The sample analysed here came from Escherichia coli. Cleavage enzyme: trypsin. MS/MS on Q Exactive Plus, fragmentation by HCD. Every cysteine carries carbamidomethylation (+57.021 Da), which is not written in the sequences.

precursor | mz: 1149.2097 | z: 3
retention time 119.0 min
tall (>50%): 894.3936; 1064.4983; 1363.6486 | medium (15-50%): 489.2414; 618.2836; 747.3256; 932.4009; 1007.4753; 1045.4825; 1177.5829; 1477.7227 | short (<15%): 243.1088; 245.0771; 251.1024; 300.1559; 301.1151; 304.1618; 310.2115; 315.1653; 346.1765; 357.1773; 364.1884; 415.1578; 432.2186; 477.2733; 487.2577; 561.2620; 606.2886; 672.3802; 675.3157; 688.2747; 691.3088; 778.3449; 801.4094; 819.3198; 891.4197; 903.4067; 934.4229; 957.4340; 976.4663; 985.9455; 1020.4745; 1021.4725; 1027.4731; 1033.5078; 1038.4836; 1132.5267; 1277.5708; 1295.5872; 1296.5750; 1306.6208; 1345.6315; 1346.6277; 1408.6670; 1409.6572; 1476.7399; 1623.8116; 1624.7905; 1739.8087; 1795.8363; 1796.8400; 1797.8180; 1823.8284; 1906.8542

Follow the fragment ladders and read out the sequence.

The precursor, m/z 1149.2097 with charge state 3+, has neutral mass 3444.607 Da.

y ladder from the C-terminus, baseline water + proton = 19.018:
y2 304.1618: +285.1440 = a gap that may be E + R, or V + W (this step gives no order)
y3 432.2186: +128.0568 = Q
y4 489.2414: +57.0228 = G
y5 618.2836: +129.0422 = E
y6 747.3256: +129.0420 = E
y7 894.3936: +147.0680 = F
y8 1007.4753: +113.0817 = L/I
y9 1064.4983: +57.0230 = G
y10 1177.5829: +113.0846 = L/I
y11 1306.6208: +129.0379 = E
y12 1363.6486: +57.0278 = G
y13 1476.7399: +113.0913 = L/I
y14 1623.8116: +147.0717 = F
From the last y ion to the whole peptide (MH+): 1821.80 = an open gap

b ions in order from the N-terminus, measured from a proton (1.007):
b2 245.0771: +244.0698 = a gap that may be D + E, or M(+15.99) + P (this step gives no order)
b? 688.2747: +443.1976 = an open gap
b? 819.3198: +131.0451 = M
b? 932.4009: +113.0811 = L/I
b? 1045.4825: +113.0816 = L/I
b? 1132.5267: +87.0442 = S
b? 1295.5872: +163.0605 = Y
b? 1408.6670: +113.0798 = L/I

b 1408.6670 plus y 1623.8116 differs from the neutral mass plus two protons by 414.14 = an open gap

Combined: [244.0698][443.1976]MLLSYL[414.14]FLGELGLFEEGQ[285.1440]. These steps give only the mass of each gap. L stands for leucine or isoleucine, which have the same mass.

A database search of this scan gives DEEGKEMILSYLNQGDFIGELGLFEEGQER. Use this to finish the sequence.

244.0698 Da is DE, whose residues add up to 244.070.
443.1976 Da is EGKE, whose residues add up to 443.202.
414.14 Da is NQGD, whose residues add up to 414.150.
285.1440 Da is ER, whose residues add up to 285.144.
Total: 3444.603 Da calculated, 3444.607 Da from the precursor.

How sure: near certain
Peak labels: 304.16 [y2]; 432.22 [y3]; 489.24 [y4]; 618.28 [y5]; 747.33 [y6]; 894.39 [y7]; 1007.48 [y8]; 1064.50 [y9]; 1177.58 [y10]; 1306.62 [y11]; 1363.65 [y12]; 1476.74 [y13]; 1623.81 [y14]; 1795.84 [y16]; 245.08 [b2]; 688.27 [b6]; 819.32 [b7]; 932.40 [b8]; 1045.48 [b9]; 1132.53 [b10]; 1295.59 [b11]; 1408.67 [b12]; 1345.63 [y12-18]; 1346.63 [y12-17]; 1906.85 [y17-17]; 1027.47 [b9-18]; 1277.57 [b11-18]; 903.41 [b16-17(2+)]; 243.11 [int NQ]; 251.10 [int SY]; 300.16 [int IGE]; 301.12 [int QGD]; 315.17 [int EGK]; 346.18 [int LSY-18]; 357.18 [int GELG]; 364.19 [int LSY]; 415.16 [int NQGD]; 477.27 [int ILSY]; 487.26 [int EMIL]; 1796.84 [y16 iso1]